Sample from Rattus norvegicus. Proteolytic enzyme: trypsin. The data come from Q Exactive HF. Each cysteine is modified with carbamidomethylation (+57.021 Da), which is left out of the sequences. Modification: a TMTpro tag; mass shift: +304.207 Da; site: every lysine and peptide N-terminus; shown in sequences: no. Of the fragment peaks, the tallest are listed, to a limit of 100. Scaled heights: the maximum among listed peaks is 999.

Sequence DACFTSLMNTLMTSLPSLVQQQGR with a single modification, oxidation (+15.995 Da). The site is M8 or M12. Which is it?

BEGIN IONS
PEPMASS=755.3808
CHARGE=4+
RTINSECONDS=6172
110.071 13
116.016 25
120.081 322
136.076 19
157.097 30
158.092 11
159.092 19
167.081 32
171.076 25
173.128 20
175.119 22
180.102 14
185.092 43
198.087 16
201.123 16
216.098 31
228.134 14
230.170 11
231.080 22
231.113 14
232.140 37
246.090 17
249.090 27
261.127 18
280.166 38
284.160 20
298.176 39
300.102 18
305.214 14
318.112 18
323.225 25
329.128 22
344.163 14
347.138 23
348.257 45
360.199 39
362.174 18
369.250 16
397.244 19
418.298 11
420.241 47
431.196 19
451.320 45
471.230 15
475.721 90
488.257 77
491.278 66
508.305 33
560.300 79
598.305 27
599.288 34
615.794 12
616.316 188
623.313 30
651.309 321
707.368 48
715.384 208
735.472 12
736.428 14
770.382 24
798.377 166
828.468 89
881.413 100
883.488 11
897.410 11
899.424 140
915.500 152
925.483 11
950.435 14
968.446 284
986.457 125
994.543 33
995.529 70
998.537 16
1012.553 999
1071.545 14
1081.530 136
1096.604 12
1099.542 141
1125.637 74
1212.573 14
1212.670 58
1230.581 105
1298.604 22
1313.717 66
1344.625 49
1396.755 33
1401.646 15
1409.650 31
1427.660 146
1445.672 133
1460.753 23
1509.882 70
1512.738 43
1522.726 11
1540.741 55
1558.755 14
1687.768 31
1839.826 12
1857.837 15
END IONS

Ion evidence (b(8) at 1230.581, b(9) at 1344.625 and b(10) at 1445.672) fits M12, not M8. The modification sits at M12, so the peptide is DACFTSLMNTLM(+15.99)TSLPSLVQQQGR.

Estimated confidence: high
Fragment ions:
175.12	y(1)
232.14	y(2)
360.20	y(3)
488.26	y(4)
616.32	y(5)
715.38	y(6)
828.47	y(7)
915.50	y(8)
1012.55	y(9)
1125.64	y(10)
1212.67	y(11)
1313.72	y(12)
1460.75	y(13)
420.24	b(1)
491.28	b(2)
651.31	b(3)
798.38	b(4)
899.42	b(5)
986.46	b(6)
1099.54	b(7)
1230.58	b(8)
1344.63	b(9)
1445.67	b(10)
1558.76	b(11)
158.09	y(1)-17
471.23	y(4)-17
599.29	y(5)-17
994.54	y(9)-18
995.53	y(9)-17
1396.76	y(13)-64
881.41	b(5)-18
968.45	b(6)-18
1081.53	b(7)-18
1212.57	b(8)-18
1427.66	b(10)-18
1540.74	b(11)-18
1687.77	b(12)-18
623.31	a(3)
770.38	a(4)
1071.55	a(7)
157.10	PS-28 internal
167.08	PS-18 internal
173.13	SL-28 internal
185.09	PS internal
198.09	NT-18 internal
201.12	SL internal
216.10	NT internal
228.13	VQ internal
231.08	M(+15.99)T-18 internal
246.09	MN internal
249.09	M(+15.99)T internal
261.13	LM(+15.99) internal
280.17	SLP-18 internal
298.18	SLP internal
329.13	MNT-18 internal
344.16	TLM(+15.99)-18 internal
347.14	MNT internal
362.17	TLM(+15.99) internal
397.24	PSLV internal
120.08	immonium F
305.21	intact tag